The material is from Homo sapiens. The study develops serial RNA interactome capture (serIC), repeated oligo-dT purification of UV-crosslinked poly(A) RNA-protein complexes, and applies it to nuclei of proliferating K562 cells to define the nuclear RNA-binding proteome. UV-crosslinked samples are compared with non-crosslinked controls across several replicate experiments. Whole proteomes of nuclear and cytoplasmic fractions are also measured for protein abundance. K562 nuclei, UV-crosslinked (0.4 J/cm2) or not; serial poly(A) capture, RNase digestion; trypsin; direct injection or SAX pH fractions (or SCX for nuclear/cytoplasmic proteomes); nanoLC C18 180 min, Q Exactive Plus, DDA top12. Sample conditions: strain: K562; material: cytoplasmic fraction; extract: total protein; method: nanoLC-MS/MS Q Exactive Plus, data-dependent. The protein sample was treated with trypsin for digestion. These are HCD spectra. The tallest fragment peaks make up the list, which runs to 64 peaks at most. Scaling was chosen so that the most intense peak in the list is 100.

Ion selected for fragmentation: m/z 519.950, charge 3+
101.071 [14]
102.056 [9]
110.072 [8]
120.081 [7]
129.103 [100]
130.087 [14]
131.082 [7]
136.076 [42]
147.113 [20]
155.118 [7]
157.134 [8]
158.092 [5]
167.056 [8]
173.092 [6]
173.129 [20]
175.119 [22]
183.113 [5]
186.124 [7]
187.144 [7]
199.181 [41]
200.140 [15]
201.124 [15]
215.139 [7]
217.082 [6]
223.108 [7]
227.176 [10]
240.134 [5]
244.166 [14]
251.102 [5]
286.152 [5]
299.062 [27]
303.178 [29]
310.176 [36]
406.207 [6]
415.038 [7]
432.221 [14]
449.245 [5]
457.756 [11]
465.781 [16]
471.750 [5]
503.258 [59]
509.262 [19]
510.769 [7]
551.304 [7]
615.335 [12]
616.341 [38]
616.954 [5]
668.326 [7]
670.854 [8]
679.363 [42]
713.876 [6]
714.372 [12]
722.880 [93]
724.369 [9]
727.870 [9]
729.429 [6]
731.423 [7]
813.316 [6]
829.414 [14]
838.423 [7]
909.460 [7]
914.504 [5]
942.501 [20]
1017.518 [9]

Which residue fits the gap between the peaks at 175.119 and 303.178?
The difference is 128.059, which corresponds to glutamine (Q), residue mass 128.059.

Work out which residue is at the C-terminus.
Arginine, i.e. R.

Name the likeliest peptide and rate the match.
LSQQRESLLAEQR (prob. 99%)

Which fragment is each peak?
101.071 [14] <Imm-Q>
102.056 [9] <Imm-E>
110.072 [8] <unknown>
120.081 [7] <unknown>
129.103 [100] <unknown>
130.087 [14] <unknown>
131.082 [7] <unknown>
136.076 [42] <unknown>
147.113 [20] <unknown>
155.118 [7] <unknown>
157.134 [8] <unknown>
158.092 [5] <y1-NH3>
167.056 [8] <unknown>
173.092 [6] <unknown>
173.129 [20] <a2>
175.119 [22] <y1>
183.113 [5] <b2-H2O>
186.124 [7] <unknown>
187.144 [7] <unknown>
199.181 [41] <internal LL-CO>
200.140 [15] <unknown>
201.124 [15] <b2>
215.139 [7] <unknown>
217.082 [6] <internal ES>
223.108 [7] <unknown>
227.176 [10] <internal LL>
240.134 [5] <unknown>
244.166 [14] <unknown>
251.102 [5] <unknown>
286.152 [5] <y2-NH3>
299.062 [27] <unknown>
303.178 [29] <y2>
310.176 [36] <unknown>
406.207 [6] <b7-H2O^2>
415.038 [7] <unknown>
432.221 [14] <y3>
449.245 [5] <unknown>
457.756 [11] <unknown>
465.781 [16] <unknown>
471.750 [5] <b8^2>
503.258 [59] <y4>
509.262 [19] <unknown>
510.769 [7] <unknown>
551.304 [7] <y9^2>
615.335 [12] <y10^2>
616.341 [38] <y5>
616.954 [5] <unknown>
668.326 [7] <unknown>
670.854 [8] <y11-NH3^2>
679.363 [42] <y11^2>
713.876 [6] <y12-H2O^2>
714.372 [12] <y12-NH3^2>
722.880 [93] <y12^2>
724.369 [9] <b6-H2O>
727.870 [9] <unknown>
729.429 [6] <y6>
731.423 [7] <unknown>
813.316 [6] <unknown>
829.414 [14] <b7>
838.423 [7] <unknown>
909.460 [7] <unknown>
914.504 [5] <a8>
942.501 [20] <b8>
1017.518 [9] <unknown>

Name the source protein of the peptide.
Nucleoprotein TPR (TPR, P12270), residues 798 to 810.

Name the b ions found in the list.
b2, b7 and b8.

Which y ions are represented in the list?
y1, y2, y3, y4, y5, y6, y9, y10, y11 and y12.